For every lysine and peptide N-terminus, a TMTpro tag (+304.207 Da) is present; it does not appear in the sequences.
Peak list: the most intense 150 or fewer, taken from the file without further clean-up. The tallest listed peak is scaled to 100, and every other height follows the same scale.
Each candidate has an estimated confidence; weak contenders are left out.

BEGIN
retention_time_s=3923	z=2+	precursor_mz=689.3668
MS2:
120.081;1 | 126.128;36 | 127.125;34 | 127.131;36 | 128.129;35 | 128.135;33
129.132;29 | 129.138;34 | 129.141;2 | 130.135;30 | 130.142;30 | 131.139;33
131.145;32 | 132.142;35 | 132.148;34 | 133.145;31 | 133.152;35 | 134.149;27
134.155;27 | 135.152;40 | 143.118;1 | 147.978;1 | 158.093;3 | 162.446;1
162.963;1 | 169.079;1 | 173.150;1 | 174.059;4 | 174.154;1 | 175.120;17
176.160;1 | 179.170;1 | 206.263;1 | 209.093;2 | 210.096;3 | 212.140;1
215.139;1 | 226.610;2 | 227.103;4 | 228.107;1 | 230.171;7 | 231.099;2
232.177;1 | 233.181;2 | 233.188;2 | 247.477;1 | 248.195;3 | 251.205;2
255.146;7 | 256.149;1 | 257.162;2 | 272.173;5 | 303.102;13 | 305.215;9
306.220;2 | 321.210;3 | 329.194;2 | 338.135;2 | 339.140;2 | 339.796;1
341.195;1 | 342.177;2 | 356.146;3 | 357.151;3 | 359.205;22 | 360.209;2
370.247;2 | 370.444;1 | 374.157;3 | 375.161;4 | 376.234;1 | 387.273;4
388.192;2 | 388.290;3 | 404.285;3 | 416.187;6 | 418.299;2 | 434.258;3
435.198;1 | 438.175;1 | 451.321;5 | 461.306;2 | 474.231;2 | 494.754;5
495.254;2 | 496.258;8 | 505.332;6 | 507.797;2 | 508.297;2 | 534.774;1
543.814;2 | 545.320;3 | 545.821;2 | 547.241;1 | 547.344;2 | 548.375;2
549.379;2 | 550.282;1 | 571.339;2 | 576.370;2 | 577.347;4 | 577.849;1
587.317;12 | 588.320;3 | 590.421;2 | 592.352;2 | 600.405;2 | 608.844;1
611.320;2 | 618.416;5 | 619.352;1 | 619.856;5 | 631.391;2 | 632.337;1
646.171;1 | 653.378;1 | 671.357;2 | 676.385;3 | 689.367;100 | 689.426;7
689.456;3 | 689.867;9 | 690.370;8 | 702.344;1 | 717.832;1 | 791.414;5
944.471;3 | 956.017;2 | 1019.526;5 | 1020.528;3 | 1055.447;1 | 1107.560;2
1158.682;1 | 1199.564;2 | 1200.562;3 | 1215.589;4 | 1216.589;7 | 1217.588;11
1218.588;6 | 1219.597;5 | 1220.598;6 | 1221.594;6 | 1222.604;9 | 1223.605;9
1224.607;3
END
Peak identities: reporter ion at 126.128, reporter ion at 127.125, reporter ion at 127.131, reporter ion at 128.129, reporter ion at 128.135, reporter ion at 129.132, reporter ion at 129.138, reporter ion at 129.141, reporter ion at 130.135, reporter ion at 130.142, reporter ion at 131.139, reporter ion at 131.145, reporter ion at 132.142, reporter ion at 132.148, reporter ion at 133.145, reporter ion at 133.152, reporter ion at 134.149, reporter ion at 134.155, reporter ion at 135.152, y1-NH3 at 158.093, y1 at 175.120, y2-NH3 at 255.146, y2-NH3 iso1 at 256.149, y2 at 272.173, cleaved tag at 305.215, cleaved tag iso1 at 306.220, y3-H2O at 341.195, y3-NH3 at 342.177, y3 at 359.205, y3 iso1 at 360.209, b1 at 434.258, y4 at 474.231, b2 at 547.344, y5 at 587.317, y5 iso1 at 588.320, b3 at 676.385, parent++ at 689.367, parent++ iso1 at 689.867, parent++ iso2 at 690.370, y6 at 702.344, b4 at 791.414, y8 at 944.471, b6 at 1019.526, b6 iso1 at 1020.528
Suggested sequence: ELEDLDSPR
P(correct): 99%
PTMs: only the fixed ones | Matched intensity: 74% | From protein: Rab11 family-interacting protein 3 (Rab11fip3, Q8CHD8) | Position in protein: 209-217 | Species: Mus musculus | Measured neutral mass: 1376.719 Da | Order not fixed by the main ion series: none

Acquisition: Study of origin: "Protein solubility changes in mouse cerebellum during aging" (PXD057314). Sample source (organism): Mus musculus. Protease: trypsin. Run on Orbitrap Exploris 480, fragmented with HCD.